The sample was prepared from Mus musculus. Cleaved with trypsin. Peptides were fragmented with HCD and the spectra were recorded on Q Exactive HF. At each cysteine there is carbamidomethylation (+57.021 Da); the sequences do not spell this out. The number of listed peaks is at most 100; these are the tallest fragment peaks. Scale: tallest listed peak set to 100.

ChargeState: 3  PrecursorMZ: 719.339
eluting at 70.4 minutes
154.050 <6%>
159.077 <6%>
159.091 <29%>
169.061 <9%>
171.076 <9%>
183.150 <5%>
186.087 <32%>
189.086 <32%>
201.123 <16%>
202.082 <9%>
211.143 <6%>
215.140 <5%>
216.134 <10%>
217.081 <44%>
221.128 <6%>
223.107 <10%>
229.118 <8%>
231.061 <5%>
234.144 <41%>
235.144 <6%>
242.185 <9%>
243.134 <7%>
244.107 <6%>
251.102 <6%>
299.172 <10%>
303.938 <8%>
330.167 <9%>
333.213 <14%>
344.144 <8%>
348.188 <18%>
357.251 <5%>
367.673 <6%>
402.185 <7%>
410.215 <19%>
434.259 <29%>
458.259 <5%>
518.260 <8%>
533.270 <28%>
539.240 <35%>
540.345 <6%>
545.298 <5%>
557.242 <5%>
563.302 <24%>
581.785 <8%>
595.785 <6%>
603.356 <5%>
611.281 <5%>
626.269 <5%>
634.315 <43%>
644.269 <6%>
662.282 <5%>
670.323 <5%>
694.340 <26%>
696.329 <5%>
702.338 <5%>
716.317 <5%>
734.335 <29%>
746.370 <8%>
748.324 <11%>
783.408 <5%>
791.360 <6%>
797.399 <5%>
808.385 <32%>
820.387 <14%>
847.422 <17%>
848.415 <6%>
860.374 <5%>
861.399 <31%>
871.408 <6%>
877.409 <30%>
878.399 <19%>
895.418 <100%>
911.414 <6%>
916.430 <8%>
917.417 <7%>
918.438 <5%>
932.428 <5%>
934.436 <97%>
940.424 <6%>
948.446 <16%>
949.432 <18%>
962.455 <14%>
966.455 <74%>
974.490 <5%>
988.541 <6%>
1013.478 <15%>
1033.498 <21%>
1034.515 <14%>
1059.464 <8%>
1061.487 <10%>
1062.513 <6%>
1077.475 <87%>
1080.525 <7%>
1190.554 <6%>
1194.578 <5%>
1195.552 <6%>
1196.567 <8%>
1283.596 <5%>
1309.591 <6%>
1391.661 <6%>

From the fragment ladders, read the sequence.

The neutral mass calculated from the precursor m/z 719.339 and charge 3+ is 2154.995 Da.

y series | from C-terminus | start H2O + H+ (19.018):
y2 234.144: +215.126 = possibly K + S (order not shown)
y3 333.213: +99.069 = V
y4 434.259: +101.046 = T
y5 563.302: +129.043 = E
y6 694.340: +131.038 = M
y7 808.385: +114.045 = N
y8 895.418: +87.033 = S
y9 966.455: +71.037 = A
y? 1309.591: +343.136 = an unresolved gap
Going from the last y ion to the whole peptide (MH+): 846.41 = an unresolved gap

Stepping through the b ions from the N-terminus, beginning from a proton (1.007):
b2 217.081: +216.074 = possibly D + T, or E + S (order not shown)
b3 330.167: +113.086 = L/I
b4 458.259: +128.092 = K
b6 734.335: +276.076 = possibly E + M(+15.99) (order not shown)
b7 847.422: +113.087 = L/I
b8 962.455: +115.033 = D
b9 1077.475: +115.020 = D
b10 1190.554: +113.079 = L/I

Reading, N- to C-terminus: <216.074>LK<276.076>LDDLASNMETV<215.126> (unresolved stretches are given as masses). Read L as L or I.

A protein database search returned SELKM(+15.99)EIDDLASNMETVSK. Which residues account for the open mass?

- SE: calculated 216.075, observed 216.074
- M(+15.99)E: calculated 276.078, observed 276.076
- SK: calculated 215.127, observed 215.126
Its calculated mass is 2155.002 Da, and the precursor gives 2154.995.

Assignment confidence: 99%
Peaks accounted for: 234.144 [y2] | 333.213 [y3] | 434.259 [y4] | 563.302 [y5] | 694.340 [y6] | 808.385 [y7] | 895.418 [y8] | 966.455 [y9] | 1309.591 [y12] | 217.081 [b2] | 330.167 [b3] | 458.259 [b4] | 734.335 [b6] | 367.673 [b6²⁺] | 847.422 [b7] | 962.455 [b8] | 1077.475 [b9] | 539.240 [b9²⁺] | 1190.554 [b10] | 595.785 [b10²⁺] | 216.134 [y2-H2O] | 545.298 [y5-H2O] | 791.360 [y7-NH3] | 877.409 [y8-H2O] | 878.399 [y8-NH3] | 948.446 [y9-H2O] | 949.432 [y9-NH3] | 1062.513 [y10-NH3] | 1013.478 [b9-CH4SO] | 1059.464 [b9-H2O] | 189.086 [a2] | 159.077 [int. AS] | 201.123 [int. TV] | 202.082 [int. SN] | 215.140 [int. EL-CO] | 229.118 [int. ID] | 231.061 [int. DD] | 242.185 [int. LK] | 243.134 [int. EL] | 344.144 [int. IDD] | 518.260 [int. ELKM(+15.99)]